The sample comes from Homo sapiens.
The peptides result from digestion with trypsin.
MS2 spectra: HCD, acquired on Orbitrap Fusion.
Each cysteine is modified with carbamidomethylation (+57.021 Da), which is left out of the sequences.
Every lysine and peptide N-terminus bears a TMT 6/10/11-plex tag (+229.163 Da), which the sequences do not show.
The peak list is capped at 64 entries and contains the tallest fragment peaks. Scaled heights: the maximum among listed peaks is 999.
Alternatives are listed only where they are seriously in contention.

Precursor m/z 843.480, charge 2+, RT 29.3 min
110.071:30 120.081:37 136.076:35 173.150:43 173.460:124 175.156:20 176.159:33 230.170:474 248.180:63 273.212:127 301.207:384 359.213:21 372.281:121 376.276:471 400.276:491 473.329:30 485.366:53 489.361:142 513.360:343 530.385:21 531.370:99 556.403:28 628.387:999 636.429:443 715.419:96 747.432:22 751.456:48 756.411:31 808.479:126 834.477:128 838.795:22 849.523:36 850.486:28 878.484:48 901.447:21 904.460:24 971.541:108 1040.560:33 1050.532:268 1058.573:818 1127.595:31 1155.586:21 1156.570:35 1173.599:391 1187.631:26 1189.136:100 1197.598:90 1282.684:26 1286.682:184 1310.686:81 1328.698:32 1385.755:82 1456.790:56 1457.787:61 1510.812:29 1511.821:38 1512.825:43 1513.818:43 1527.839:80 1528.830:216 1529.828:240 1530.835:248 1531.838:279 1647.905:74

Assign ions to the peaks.
y1+ +K at 376.276 | y2+ +I at 489.361 | y3+ +F at 636.429 | y4+ +D at 751.456 | y5+ +G at 808.479 | y6+ +Y at 971.541 | y7+ +S at 1058.573 | y8+ +N[+0.9840] at 1173.599 | y9+ +L at 1286.682 | y10+ +V at 1385.755 | b1+ +A at 301.207 | b2+ +V at 400.276 | b3+ +L at 513.360 | b4+ +N[+0.9840] at 628.387 | b5+ +S at 715.419 | b6+ +Y at 878.484 | b8+ +GD at 1050.532 | b9+ +F at 1197.598 | b10+ +I at 1310.686 | y7-H2O+ at 1040.560 | y8-H2O+ at 1155.586 | y8-NH3+ at 1156.570 | a1+ at 273.212 | a2+ at 372.281 | a3+ at 485.366 | a6+ at 850.486 | a10+ at 1282.684 | precursor-H2O++ at 834.477 | immonium F at 120.081 | immonium Y at 136.076 | intact tag at 230.170

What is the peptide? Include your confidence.
AVLN[+0.9840]SYGDFIK (99%)

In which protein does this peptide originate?
EF-hand domain-containing family member C2 (EFHC2, Q5JST6), residues 302 to 312.

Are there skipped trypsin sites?
Missed sites: 0.

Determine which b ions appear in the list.
b1, b2, b3, b4, b5, b6, b8, b9 and b10.